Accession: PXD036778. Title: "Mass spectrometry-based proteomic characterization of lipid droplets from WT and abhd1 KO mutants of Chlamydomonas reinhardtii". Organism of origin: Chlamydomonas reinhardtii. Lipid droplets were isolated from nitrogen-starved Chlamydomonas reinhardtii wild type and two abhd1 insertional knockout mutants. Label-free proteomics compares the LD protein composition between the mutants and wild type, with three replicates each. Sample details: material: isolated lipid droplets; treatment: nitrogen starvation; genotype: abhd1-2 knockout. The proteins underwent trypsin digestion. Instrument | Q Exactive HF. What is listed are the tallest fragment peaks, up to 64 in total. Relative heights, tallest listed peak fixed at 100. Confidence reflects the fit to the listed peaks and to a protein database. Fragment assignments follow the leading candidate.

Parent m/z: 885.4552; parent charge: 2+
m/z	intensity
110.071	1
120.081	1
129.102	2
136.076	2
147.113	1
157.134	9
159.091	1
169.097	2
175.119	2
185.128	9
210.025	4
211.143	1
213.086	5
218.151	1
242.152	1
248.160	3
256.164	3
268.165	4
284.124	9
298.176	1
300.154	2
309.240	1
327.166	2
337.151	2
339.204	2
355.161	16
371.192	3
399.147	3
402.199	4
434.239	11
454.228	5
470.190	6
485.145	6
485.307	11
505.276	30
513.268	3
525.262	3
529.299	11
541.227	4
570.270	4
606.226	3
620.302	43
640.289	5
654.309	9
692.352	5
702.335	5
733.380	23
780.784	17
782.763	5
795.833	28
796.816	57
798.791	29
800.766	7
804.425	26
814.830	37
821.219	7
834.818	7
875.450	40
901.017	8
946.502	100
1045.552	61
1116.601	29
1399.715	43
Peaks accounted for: {"147.113": "y1", "248.160": "y2", "434.239": "y3", "505.276": "y4", "620.302": "y5", "733.380": "y6", "804.425": "y7", "875.450": "y8", "946.502": "y9", "1045.552": "y10", "1116.601": "y11", "1399.715": "y14", "185.128": "b2", "256.164": "b3", "371.192": "b4", "654.309": "b7", "129.102": "y1-H2O", "157.134": "a2", "213.086": "int(DP)", "284.124": "int(ADP)", "300.154": "int(LAD)", "355.161": "int(PDAA)", "454.228": "int(PDAAV)", "525.262": "int(PDAAVA)", "159.091": "imm. W"}
Proposed sequence: ALADPDAAVAAALDAWTK (confident)
Mods: none
Chemical formula: C79H124N20O26
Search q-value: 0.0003
Protein match: Uncharacterized protein (CHLRE_09g405500v5, A0A2K3DF70)
Protein positions: 150-167
Neutral mass: 1768.896 Da
Residues the ladder does not order: A1-L2, P5-A7